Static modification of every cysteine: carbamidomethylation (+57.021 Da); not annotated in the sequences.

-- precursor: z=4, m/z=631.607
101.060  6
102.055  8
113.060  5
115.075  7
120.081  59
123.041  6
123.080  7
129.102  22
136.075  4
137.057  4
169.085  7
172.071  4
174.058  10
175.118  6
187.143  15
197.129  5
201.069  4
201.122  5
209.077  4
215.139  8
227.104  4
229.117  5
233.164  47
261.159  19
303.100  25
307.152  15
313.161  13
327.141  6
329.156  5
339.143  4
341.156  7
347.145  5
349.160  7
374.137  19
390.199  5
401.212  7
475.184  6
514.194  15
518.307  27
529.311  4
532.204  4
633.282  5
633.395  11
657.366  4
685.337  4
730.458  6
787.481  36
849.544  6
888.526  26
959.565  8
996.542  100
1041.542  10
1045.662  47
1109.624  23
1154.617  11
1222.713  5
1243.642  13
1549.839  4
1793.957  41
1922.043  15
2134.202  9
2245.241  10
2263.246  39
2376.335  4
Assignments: no assignments
Leading candidate: unassigned

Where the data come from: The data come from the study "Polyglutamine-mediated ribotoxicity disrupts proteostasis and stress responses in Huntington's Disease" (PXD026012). Organisms in this study: Homo sapiens and Mus musculus. Recorded for this sample: method: HCD, Orbitrap MS/MS peak list (MaxQuant). Proteolysis was carried out with trypsin. Fragment peaks have been charge-reduced to 1+ wherever their charge could be determined.